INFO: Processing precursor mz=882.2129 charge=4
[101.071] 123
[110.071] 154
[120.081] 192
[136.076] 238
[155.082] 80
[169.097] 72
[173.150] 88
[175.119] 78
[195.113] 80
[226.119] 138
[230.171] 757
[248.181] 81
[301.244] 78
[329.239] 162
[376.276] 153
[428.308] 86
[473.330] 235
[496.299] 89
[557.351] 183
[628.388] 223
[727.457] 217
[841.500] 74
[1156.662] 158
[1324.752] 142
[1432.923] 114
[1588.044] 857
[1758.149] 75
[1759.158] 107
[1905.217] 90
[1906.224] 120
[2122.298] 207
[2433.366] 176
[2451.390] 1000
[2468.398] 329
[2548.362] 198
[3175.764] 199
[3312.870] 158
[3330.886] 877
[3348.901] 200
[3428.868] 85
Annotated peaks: 376.276 -> y1 +K(+229.16), 473.330 -> y2 +P, 1588.044 -> y8, 1758.149 -> y10 +GI, 1905.217 -> y11 +F, 329.239 -> b1 +(+229.16)-V, 428.308 -> b2 +V, 557.351 -> b3 +E, 628.388 -> b4 +A, 727.457 -> b5 +V, 841.500 -> b6 +N, 301.244 -> a1, 120.081 -> immonium F, 230.171 -> cleaved tag, 1759.158 -> y10 isotope, 1906.224 -> y11 isotope
Putative peptide: (+229.16)-VVEAVNS(+79.97)DS(+79.97)DSEFGIPK(+229.16)K(+229.16)TTTPK(+229.16)
Chance of being right: 35%
Other candidates: (+229.16)-VVEAVNS(+79.97)DSDS(+79.97)EFGIPK(+229.16)K(+229.16)TTTPK(+229.16) (prob. 30%); (+229.16)-VVEAVNSDS(+79.97)DS(+79.97)EFGIPK(+229.16)K(+229.16)TTTPK(+229.16) (prob. 30%)
These differ only in where the modification sits.

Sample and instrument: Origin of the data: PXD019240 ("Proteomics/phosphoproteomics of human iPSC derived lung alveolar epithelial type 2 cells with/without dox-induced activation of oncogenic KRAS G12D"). Organism(s): Homo sapiens. Sample details: strain: iPSC line with NKX2-1 GFP and SFTPC tdTomato reporters; material: iPSC-derived alveolar epithelial type 2 cells; genotype: doxycycline-inducible KRAS G12D in AAVS1; extract: phosphopeptide enrichment; tmt mix: doxycycline vs vehicle. Proteins were proteolysed with trypsin. Data acquired on Q Exactive HF-X. These are deconvoluted peaks, so an ion of higher charge, the precursor included, can appear at its 1+ m/z.